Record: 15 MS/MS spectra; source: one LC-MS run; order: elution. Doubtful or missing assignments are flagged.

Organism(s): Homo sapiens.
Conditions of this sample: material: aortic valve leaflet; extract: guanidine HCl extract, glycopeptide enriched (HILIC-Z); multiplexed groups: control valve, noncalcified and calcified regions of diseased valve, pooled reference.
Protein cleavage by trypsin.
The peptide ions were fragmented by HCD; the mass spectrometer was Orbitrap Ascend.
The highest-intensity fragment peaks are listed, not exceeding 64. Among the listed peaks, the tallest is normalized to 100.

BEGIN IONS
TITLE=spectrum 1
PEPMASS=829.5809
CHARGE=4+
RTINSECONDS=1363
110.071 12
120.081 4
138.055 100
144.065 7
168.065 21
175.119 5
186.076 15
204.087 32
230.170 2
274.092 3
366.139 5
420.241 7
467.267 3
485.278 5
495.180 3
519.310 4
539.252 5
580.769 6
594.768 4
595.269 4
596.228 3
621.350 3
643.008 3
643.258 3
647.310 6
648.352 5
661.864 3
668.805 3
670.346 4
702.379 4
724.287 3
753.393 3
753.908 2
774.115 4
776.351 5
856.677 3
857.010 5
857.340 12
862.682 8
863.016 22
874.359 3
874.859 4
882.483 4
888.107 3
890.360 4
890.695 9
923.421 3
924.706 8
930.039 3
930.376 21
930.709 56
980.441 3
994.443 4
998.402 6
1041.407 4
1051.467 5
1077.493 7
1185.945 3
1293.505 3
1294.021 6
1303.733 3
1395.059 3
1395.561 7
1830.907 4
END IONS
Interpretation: unidentified
Measured neutral mass: 3314.294 Da

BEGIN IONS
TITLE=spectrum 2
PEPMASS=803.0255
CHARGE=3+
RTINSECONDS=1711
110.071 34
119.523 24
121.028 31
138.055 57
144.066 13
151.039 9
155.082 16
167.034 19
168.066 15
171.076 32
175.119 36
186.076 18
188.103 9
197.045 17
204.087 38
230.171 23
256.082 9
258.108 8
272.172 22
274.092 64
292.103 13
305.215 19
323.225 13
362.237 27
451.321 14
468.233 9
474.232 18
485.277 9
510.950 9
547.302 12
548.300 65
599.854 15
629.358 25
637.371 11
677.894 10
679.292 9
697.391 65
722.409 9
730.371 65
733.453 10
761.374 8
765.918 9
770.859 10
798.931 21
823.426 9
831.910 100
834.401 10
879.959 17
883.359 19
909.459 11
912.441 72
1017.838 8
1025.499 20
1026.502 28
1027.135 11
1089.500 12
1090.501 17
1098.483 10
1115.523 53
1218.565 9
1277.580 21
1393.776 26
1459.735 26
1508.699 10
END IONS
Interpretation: unassigned
Measured neutral mass: 2406.055 Da

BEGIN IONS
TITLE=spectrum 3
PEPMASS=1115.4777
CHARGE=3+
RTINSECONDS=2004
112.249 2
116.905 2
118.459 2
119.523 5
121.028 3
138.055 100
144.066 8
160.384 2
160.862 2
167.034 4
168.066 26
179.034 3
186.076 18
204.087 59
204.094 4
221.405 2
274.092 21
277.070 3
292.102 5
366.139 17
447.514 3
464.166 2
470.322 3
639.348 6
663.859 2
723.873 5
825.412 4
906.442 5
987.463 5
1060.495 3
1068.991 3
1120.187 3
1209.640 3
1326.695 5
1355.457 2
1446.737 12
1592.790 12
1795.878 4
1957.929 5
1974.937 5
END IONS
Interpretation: unassigned
Measured neutral mass: 3343.411 Da

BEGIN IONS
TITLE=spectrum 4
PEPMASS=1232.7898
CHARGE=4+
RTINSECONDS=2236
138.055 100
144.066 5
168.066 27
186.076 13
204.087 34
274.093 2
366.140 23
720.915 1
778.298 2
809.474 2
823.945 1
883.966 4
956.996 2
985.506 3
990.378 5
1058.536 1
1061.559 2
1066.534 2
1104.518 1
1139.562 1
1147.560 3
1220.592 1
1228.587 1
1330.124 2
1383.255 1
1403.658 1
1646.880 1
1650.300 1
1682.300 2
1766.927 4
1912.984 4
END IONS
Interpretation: unidentified
Measured neutral mass: 4927.130 Da

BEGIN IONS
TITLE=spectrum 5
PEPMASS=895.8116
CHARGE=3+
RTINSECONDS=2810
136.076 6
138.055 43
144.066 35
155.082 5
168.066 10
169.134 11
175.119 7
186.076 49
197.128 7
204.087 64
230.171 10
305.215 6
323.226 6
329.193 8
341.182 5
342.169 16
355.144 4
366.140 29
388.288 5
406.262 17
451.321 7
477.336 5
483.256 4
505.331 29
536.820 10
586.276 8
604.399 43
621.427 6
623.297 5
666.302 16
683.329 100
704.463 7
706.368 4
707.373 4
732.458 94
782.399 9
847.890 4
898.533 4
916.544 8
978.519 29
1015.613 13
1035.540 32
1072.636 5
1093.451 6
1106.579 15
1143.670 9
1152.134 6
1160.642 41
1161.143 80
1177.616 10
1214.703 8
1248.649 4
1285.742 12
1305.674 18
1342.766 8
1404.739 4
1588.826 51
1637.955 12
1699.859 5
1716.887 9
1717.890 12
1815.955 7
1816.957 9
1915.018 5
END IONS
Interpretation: (+304.21)-TVVQPSVGAAAGPVVPPC(+57.02)PGR with O-linked sugar of composition HexNAc1Hex1 (+365.132 Da); the site is not settled, fairly confident, 90%
Measured neutral mass: 2684.413 Da
Fragment assignments: y1 at 175.119 | y3 at 329.193 | y5 at 586.276 | y6 at 683.329 | y6^2+ at 342.169 | y7 at 782.399 | y9 at 978.519 | y10 at 1035.540 | y11 at 1106.579 | y12 at 1177.616 | y13 at 1248.649 | y14 at 1305.674 | y15 at 1404.739 | y17 at 1588.826 | y18 at 1716.887 | y19 at 1815.955 | y20 at 1915.018 | b1 at 406.262 | b2 at 505.331 | b3 at 604.399 | b4 at 732.458 | b6 at 916.544 | b7 at 1015.613 | b8 at 1072.636 | b9 at 1143.670 | b10 at 1214.703 | b11 at 1285.742 | b12 at 1342.766 | b15 at 1637.955 | y6-NH3 at 666.302 | y18-NH3 at 1699.859 | b6-H2O at 898.533 | a2 at 477.336 | a4 at 704.463 | HexNAc fragment at 138.055 | HexNAc fragment at 144.066 | HexNAc-2H2O at 168.066 | HexNAc-H2O at 186.076 | HexNAc at 204.087 | HexHexNAc at 366.140 | Y0^2+ at 1160.642 | internal GP at 155.082 | internal PV-CO at 169.134 | internal PV at 197.128 | internal PSVG at 341.182 | internal PPC(+57.02) at 355.144 | internal PSVGAA at 483.256 | whole tag at 305.215 | Y0^2+ isotope at 1161.143 | y18 isotope at 1717.890 | y19 isotope at 1816.957

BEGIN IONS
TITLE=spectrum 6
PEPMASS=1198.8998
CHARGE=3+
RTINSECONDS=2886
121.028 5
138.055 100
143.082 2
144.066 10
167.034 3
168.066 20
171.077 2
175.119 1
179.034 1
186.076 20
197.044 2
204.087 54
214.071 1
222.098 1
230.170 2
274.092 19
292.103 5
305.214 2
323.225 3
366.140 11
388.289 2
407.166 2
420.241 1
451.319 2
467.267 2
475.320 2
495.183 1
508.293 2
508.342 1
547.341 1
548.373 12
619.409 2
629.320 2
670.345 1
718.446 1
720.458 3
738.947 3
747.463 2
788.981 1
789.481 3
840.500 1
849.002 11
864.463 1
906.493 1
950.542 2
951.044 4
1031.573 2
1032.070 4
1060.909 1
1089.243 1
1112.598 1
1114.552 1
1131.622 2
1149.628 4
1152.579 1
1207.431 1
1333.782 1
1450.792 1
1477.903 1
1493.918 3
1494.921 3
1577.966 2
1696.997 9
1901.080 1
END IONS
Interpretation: (+304.21)-IENITAPK(+304.21), glycosylated (about 2101 Da of glycan, composition uncertain), fairly confident, 90%
Measured neutral mass: 3593.678 Da
Fragment assignments: y1 at 451.319 | y2 at 548.373 | y3 at 619.409 | y4 at 720.458 | b2 at 547.341 | HexNAc fragment at 138.055 | HexNAc fragment at 144.066 | HexNAc-2H2O at 168.066 | HexNAc-H2O at 186.076 | HexNAc at 204.087 | NeuAc-H2O at 274.092 | NeuAc at 292.103 | HexHexNAc at 366.140 | Y0^2+ at 747.463 | Y1^2+ at 849.002 | Y2^2+ at 950.542 | Y3^2+ at 1031.573 | Y4^2+ at 1112.598 | Y0 at 1493.918 | Y1 at 1696.997 | whole tag at 305.214 | Y2^2+ isotope at 951.044 | Y3^2+ isotope at 1032.070 | Y0 isotope at 1494.921

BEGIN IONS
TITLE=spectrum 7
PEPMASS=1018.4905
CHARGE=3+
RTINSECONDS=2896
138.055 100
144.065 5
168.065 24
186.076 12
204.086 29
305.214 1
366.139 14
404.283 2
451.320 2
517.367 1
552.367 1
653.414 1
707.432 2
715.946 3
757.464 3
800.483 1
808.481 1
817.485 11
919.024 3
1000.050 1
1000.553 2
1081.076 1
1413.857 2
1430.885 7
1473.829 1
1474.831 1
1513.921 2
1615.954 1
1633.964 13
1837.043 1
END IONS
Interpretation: (+304.21)-VLN(+1622.58)FTTK(+304.21), fairly confident, 90%
Modified residues: a TMTpro tag on the N-terminus, an N-glycan of composition HexNAc4Hex5 on N3 and a TMTpro tag on K7
Monoisotopic mass: 3052.4606 Da
Protein: Complement component C6 (C6, P13671)
Species: Homo sapiens
Measured neutral mass: 3052.450 Da
Fragment assignments: y1 at 451.320 | y2 at 552.367 | y3 at 653.414 | y4 at 800.483 | b1 at 404.283 | b2 at 517.367 | HexNAc fragment at 138.055 | HexNAc fragment at 144.065 | HexNAc-2H2O at 168.065 | HexNAc-H2O at 186.076 | HexNAc at 204.086 | HexHexNAc at 366.139 | Y0^2+ at 715.946 | Y1^2+ at 817.485 | Y2^2+ at 919.024 | Y3^2+ at 1000.050 | Y4^2+ at 1081.076 | Y0 at 1430.885 | Y1 at 1633.964 | Y2 at 1837.043 | whole tag at 305.214 | Y3^2+ isotope at 1000.553

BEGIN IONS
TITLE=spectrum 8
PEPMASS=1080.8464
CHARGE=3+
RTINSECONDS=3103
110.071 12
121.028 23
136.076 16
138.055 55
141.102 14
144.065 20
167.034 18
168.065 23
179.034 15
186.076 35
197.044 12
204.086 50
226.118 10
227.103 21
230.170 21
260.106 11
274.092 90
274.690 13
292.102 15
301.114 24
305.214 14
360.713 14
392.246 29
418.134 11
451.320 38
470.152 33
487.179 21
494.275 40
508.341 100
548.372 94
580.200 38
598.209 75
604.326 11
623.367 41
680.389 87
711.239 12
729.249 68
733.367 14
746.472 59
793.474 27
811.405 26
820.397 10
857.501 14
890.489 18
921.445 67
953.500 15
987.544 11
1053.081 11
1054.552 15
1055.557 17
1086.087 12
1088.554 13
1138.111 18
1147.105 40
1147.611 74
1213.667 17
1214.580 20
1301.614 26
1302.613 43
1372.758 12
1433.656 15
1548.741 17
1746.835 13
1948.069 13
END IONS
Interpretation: (+304.21)-SPDESTPELSAEPTPK(+304.21) and O-linked sugar of composition HexNAc1Hex1NeuAc2 (+947.323 Da), position not fixed by the fragments, fairly confident, 90%
Measured neutral mass: 3239.517 Da
Fragment assignments: y1 at 451.320 | y2 at 548.372 | y2^2+ at 274.690 | y4 at 746.472 | y10 at 1372.758 | b1 at 392.246 | b3 at 604.326 | b4 at 733.367 | b5 at 820.397 | b6 at 921.445 | y5-H2O at 857.501 | HexNAc fragment at 138.055 | HexNAc fragment at 144.065 | HexNAc-2H2O at 168.065 | HexNAc-H2O at 186.076 | HexNAc at 204.086 | NeuAc-H2O at 274.092 | NeuAc at 292.102 | Y0^2+ at 1147.105 | whole tag at 305.214 | Y0^2+ isotope at 1147.611

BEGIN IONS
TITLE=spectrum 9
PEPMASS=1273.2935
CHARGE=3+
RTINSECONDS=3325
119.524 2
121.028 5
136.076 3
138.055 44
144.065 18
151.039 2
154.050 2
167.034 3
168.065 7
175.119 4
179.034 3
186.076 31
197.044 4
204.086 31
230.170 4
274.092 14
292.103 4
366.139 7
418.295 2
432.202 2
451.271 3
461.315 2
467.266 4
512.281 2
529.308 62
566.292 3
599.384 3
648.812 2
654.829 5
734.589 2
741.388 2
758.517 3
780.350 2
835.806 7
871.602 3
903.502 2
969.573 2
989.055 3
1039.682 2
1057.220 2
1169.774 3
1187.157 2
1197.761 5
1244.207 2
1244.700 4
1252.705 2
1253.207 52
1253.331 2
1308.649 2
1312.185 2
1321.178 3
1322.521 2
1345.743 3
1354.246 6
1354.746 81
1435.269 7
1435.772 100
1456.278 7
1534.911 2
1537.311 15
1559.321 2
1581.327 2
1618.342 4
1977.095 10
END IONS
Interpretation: unassigned
Measured neutral mass: 3816.859 Da

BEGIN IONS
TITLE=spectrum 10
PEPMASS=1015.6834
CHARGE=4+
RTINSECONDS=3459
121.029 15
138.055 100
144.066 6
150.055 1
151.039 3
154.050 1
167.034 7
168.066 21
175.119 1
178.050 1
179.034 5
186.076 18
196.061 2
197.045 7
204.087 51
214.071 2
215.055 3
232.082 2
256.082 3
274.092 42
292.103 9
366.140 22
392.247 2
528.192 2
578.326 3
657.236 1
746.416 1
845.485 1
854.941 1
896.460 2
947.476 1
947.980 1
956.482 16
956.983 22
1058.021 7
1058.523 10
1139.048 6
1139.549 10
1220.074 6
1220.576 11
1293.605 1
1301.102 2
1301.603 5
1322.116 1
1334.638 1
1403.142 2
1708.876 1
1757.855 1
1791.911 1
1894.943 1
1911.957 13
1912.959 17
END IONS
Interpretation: (+304.21)-SWPAVGNC(+57.02)SSALR with an N-glycan of about 2351 Da, composition not settled, fairly confident, 90%
Measured neutral mass: 4058.704 Da
Fragment assignments: y1 at 175.119 | b1 at 392.247 | b2 at 578.326 | b4 at 746.416 | b5 at 845.485 | HexNAc fragment at 138.055 | HexNAc fragment at 144.066 | HexNAc-2H2O at 168.066 | HexNAc-H2O at 186.076 | HexNAc at 204.087 | NeuAc-H2O at 274.092 | NeuAc at 292.103 | HexHexNAc at 366.140 | Hex2HexNAc at 528.192 | HexHexNAcNeuAc at 657.236 | Y0^2+ at 854.941 | Y1^2+ at 956.482 | Y2^2+ at 1058.021 | Y3^2+ at 1139.048 | Y4^2+ at 1220.074 | Y5^2+ at 1301.102 | Y0 at 1708.876 | Y1 at 1911.957 | Y1^2+ isotope at 956.983 | Y2^2+ isotope at 1058.523 | Y3^2+ isotope at 1139.549 | Y4^2+ isotope at 1220.576 | Y5^2+ isotope at 1301.603 | Y1 isotope at 1912.959

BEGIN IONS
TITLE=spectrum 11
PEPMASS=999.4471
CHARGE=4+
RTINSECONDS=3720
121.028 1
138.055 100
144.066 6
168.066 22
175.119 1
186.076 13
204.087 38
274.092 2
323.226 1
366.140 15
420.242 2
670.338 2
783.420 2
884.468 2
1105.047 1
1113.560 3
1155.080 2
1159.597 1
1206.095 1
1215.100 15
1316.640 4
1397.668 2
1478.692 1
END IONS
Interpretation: (+304.21)-DYSLTFGAINQTWSYR with an N-glycan of about 1769 Da, composition not settled, fairly confident, 90%
Measured neutral mass: 3993.759 Da
Fragment assignments: y1 at 175.119 | b1 at 420.242 | b3 at 670.338 | b4 at 783.420 | b5 at 884.468 | b8 at 1159.597 | HexNAc fragment at 138.055 | HexNAc fragment at 144.066 | HexNAc-2H2O at 168.066 | HexNAc-H2O at 186.076 | HexNAc at 204.087 | HexHexNAc at 366.140 | Y0^2+ at 1113.560 | Y1^2+ at 1215.100 | Y2^2+ at 1316.640 | Y3^2+ at 1397.668 | Y4^2+ at 1478.692

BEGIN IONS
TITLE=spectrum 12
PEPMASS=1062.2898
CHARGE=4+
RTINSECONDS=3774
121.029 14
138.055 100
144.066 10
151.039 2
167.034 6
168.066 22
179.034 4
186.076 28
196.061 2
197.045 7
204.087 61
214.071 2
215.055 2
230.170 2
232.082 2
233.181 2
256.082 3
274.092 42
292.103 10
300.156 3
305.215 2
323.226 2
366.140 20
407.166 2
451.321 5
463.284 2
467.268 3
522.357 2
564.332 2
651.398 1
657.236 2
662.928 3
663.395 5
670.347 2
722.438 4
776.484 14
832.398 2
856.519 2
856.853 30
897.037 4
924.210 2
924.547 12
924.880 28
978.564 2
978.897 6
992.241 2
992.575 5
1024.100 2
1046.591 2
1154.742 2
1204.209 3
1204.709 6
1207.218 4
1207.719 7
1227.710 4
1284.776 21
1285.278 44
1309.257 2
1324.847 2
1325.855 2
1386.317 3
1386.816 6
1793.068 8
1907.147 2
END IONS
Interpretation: (+304.21)-SATVIPEIEGIK(+304.21)AEAK(+304.21), carrying O-linked sugar of composition HexNAc3Hex3NeuAc2 (+1677.587 Da) at an undetermined site, fairly confident, 90%
Measured neutral mass: 4245.130 Da
Fragment assignments: y1 at 451.321 | y2 at 522.357 | y3 at 651.398 | y4 at 722.438 | y5 at 1154.742 | y7 at 1324.847 | y7^2+ at 662.928 | y11 at 1793.068 | y11^2+ at 897.037 | b2 at 463.284 | b3 at 564.332 | b4 at 663.395 | b5 at 776.484 | b14^2+ at 1024.100 | HexNAc fragment at 138.055 | HexNAc fragment at 144.066 | HexNAc-2H2O at 168.066 | HexNAc-H2O at 186.076 | HexNAc at 204.087 | NeuAc-H2O at 274.092 | NeuAc at 292.103 | HexHexNAc at 366.140 | HexHexNAcNeuAc at 657.236 | Y0^3+ at 856.853 | Y1^3+ at 924.547 | Y0^2+ at 1284.776 | Y1^2+ at 1386.317 | internal IEG at 300.156 | whole tag at 305.215 | Y1^3+ isotope at 924.880 | Y0^2+ isotope at 1285.278 | y7 isotope at 1325.855 | Y1^2+ isotope at 1386.816

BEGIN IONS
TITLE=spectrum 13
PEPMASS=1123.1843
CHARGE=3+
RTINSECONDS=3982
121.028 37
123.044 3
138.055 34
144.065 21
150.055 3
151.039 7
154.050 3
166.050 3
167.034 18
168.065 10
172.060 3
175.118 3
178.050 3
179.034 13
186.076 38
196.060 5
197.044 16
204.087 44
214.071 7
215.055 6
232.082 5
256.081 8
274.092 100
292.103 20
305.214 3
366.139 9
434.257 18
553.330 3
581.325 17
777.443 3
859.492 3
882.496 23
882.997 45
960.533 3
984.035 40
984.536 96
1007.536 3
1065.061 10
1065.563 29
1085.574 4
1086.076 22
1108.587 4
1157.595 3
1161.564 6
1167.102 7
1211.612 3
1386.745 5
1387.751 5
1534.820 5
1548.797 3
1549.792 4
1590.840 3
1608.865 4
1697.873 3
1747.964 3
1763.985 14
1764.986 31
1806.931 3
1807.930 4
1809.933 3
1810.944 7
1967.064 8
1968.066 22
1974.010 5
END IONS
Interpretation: (+304.21)-EFPVTETPLVTAR plus O-linked sugar of composition HexNAc2Hex2NeuAc3 (+1603.551 Da), site not determined, fairly confident, 90%
Measured neutral mass: 3366.531 Da
Fragment assignments: y1 at 175.118 | b1 at 434.257 | b2 at 581.325 | b4 at 777.443 | b6 at 1007.536 | b7 at 1108.587 | a2 at 553.330 | HexNAc fragment at 138.055 | HexNAc fragment at 144.065 | HexNAc-2H2O at 168.065 | HexNAc-H2O at 186.076 | HexNAc at 204.087 | NeuAc-H2O at 274.092 | NeuAc at 292.103 | HexHexNAc at 366.139 | Y0^2+ at 882.496 | Y1^2+ at 984.035 | Y0 at 1763.985 | Y1 at 1967.064 | whole tag at 305.214 | Y0^2+ isotope at 882.997

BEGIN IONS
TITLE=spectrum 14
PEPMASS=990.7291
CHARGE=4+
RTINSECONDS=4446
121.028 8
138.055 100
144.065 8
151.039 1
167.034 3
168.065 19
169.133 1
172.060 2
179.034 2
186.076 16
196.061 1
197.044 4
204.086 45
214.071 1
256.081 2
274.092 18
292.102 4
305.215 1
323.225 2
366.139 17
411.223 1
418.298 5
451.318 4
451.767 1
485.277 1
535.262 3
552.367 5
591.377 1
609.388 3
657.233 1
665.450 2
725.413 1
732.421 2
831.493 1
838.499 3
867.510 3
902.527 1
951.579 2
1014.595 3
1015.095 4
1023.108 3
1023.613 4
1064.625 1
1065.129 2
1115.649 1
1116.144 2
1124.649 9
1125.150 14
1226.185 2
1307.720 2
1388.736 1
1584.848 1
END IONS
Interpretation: (+304.21)-IYSGILN(+1913.68)LSDITK(+304.21) with an M+1 precursor, fairly confident, 90%
Modified residues: a TMTpro tag on the N-terminus, an N-glycan of composition HexNAc4Hex5NeuAc1 on N7 and a TMTpro tag on K13
Monoisotopic mass: 3957.8836 Da
Protein: Plasma kallikrein (KLKB1, P03952)
Species: Homo sapiens
Measured neutral mass: 3958.887 Da (M+1 peak)
Fragment assignments: y1 at 451.318 | y2 at 552.367 | y3 at 665.450 | y5 at 867.510 | b1 at 418.298 | b4 at 725.413 | b5 at 838.499 | b6 at 951.579 | HexNAc fragment at 138.055 | HexNAc fragment at 144.065 | HexNAc-2H2O at 168.065 | HexNAc-H2O at 186.076 | HexNAc at 204.086 | NeuAc-H2O at 274.092 | NeuAc at 292.102 | HexHexNAc at 366.139 | HexHexNAcNeuAc at 657.233 | Y0^2+ at 1023.108 | Y1^2+ at 1124.649 | Y2^2+ at 1226.185 | whole tag at 305.215 | Y0^2+ isotope at 1023.613 | Y1^2+ isotope at 1125.150

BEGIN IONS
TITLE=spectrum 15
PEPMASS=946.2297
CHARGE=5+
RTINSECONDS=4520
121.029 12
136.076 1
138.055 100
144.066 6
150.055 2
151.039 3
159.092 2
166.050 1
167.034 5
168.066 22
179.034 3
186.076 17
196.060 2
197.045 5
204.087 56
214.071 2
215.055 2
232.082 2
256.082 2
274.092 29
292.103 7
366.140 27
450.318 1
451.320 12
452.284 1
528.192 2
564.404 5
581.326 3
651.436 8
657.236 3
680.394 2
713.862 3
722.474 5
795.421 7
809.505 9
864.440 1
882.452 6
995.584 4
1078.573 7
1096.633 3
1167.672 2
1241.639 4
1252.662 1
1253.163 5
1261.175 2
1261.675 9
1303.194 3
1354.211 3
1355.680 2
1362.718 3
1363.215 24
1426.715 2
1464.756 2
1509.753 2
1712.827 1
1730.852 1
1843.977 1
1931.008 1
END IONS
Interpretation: (+304.21)-FEVDSPVYN(+2204.77)ATWSASLK(+304.21), fairly confident, 90%
Modified residues: a TMTpro tag on the N-terminus, an N-glycan of composition HexNAc4Hex5NeuAc2 on N9 and a TMTpro tag on K17
Monoisotopic mass: 4726.1074 Da
Protein: Apolipoprotein B-100 (APOB, P04114)
Species: Homo sapiens
Measured neutral mass: 4726.112 Da
Fragment assignments: y1 at 451.320 | y2 at 564.404 | y3 at 651.436 | y4 at 722.474 | y5 at 809.505 | y6 at 995.584 | y7 at 1096.633 | y8 at 1167.672 | b1 at 452.284 | b2 at 581.326 | b3 at 680.394 | b4 at 795.421 | b5 at 882.452 | b7 at 1078.573 | b8 at 1241.639 | b9 at 1355.680 | b10 at 1426.715 | b5-H2O at 864.440 | b11-H2O at 1509.753 | HexNAc fragment at 138.055 | HexNAc fragment at 144.066 | HexNAc-2H2O at 168.066 | HexNAc-H2O at 186.076 | HexNAc at 204.087 | NeuAc-H2O at 274.092 | NeuAc at 292.103 | HexHexNAc at 366.140 | Hex2HexNAc at 528.192 | HexHexNAcNeuAc at 657.236 | Y0^2+ at 1261.675 | Y1^2+ at 1363.215 | Y2^2+ at 1464.756 | imm. Y at 136.076 | imm. W at 159.092